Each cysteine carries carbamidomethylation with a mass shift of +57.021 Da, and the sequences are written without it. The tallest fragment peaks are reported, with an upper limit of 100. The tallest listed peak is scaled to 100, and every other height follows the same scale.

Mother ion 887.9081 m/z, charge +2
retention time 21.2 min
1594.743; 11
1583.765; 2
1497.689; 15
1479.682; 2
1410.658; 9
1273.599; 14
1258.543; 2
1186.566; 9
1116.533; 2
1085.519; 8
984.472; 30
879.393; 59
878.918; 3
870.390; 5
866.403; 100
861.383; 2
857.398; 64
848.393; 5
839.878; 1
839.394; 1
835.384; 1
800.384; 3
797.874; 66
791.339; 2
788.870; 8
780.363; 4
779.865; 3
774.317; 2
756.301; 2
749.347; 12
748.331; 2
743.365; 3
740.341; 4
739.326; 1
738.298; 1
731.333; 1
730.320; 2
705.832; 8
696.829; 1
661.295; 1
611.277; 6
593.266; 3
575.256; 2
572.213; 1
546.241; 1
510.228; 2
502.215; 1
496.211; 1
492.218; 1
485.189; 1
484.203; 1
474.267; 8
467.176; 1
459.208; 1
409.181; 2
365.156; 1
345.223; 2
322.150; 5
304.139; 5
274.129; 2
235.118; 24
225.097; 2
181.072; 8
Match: [Carbamyl]-HPSHSTTPSGPGDEVAR
Certainty: confident, 99%
Modifications: carbamylation on the N-terminus | Cleavages seen: 11 of 16 | Protein match: Arfaptin-2 (ARFIP2, P53365) | Organism: Homo sapiens
What each peak is:
345.22	y3
474.27	y4
743.37	y7
800.38	y8
984.47	y10
1085.52	y11
1186.57	y12
1273.60	y13
1410.66	y14
705.83	y14 2+
1497.69	y15
749.35	y15 2+
1594.74	y16
797.87	y16 2+
181.07	b1
365.16	b3
502.22	b4
791.34	b7
696.83	y14-H2O 2+
1479.68	y15-H2O
740.34	y15-H2O 2+
788.87	y16-H2O 2+
484.20	b4-H2O
870.39	b8-H2O
879.39	precursor-NH3 2+
225.10	int(SH)
304.14	int(PSH-H2O)
322.15	int(PSH)
409.18	int(PSHS)
510.23	int(PSHST)
611.28	int(PSHSTT)

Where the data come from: Biological source: Homo sapiens. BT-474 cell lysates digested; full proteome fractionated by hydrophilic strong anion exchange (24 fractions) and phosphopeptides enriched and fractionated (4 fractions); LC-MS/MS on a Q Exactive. Experimental condition: strain: BT-474; material: cultured breast cancer cells; extract: full proteome, hydrophilic strong anion exchange fractionation; fraction: 7. The protease here was trypsin. Fragmentation used: HCD.